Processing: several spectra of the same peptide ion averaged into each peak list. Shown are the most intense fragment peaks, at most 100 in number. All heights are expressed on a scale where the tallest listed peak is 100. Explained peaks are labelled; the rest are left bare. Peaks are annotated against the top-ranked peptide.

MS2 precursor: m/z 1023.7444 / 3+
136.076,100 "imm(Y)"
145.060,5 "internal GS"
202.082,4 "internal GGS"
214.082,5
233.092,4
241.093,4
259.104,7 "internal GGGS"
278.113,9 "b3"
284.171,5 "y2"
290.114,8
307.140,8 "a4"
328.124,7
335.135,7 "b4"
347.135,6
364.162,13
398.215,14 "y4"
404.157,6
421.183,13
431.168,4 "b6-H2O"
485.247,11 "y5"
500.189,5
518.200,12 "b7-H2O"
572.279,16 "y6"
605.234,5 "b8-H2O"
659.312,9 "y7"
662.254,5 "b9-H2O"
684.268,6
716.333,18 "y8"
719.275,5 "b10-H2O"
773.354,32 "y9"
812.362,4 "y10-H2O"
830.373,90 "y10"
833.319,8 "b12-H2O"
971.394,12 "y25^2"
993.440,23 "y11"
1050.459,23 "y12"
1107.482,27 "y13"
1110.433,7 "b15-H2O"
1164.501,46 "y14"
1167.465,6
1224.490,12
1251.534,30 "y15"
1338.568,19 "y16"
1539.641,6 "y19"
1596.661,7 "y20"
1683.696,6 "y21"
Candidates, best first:
#1 GGYGGGSSGGGGGGYGGGSSGGGSSSGGGYGGGSSSGGHK 0.99
Modifications: none; Elemental formula: C119H173N43O54; Theoretical neutral mass: 3068.2113 Da; Source protein: Keratin, type I cytoskeletal 10 (KRT10, P13645); Taxon: Homo sapiens

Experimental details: Species sampled: Homo sapiens. Frag. method: HCD.